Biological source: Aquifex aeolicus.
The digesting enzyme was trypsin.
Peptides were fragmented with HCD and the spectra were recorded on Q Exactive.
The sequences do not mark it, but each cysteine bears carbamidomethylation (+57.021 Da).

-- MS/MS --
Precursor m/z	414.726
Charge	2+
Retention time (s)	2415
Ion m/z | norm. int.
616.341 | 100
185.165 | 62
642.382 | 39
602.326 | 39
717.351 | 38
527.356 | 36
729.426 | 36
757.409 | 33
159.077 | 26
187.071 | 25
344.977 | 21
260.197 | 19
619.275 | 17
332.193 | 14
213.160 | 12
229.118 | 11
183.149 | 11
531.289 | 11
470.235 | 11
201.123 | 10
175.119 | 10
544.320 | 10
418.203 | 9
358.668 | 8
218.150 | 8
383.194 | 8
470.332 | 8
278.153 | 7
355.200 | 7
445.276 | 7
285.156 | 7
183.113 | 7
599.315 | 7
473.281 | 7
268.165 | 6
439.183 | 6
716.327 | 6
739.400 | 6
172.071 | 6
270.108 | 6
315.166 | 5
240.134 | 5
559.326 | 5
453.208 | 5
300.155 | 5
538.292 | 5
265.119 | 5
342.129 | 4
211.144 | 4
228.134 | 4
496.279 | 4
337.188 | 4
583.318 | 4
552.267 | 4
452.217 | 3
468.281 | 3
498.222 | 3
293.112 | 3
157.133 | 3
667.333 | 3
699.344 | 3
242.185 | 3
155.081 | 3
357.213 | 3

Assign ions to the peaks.
y6+ at 642.38, y5+ at 527.36, y7+ at 757.41, a2+ at 159.08, b2+ at 187.07, y2+ at 260.20, internal DGPI at 383.19, y4+ at 470.33, internal GPI at 268.17, y7-H2O+ at 739.40, internal DGP at 270.11, y2-H2O+ at 242.19

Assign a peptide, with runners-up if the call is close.
1) ADDGPILK, 99%

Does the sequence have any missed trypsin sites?
Count: 0.

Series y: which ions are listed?
y2, y4, y5, y6 and y7.

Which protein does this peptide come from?
Large ribosomal subunit protein uL22 (rplV, O66436), residues 92 to 99.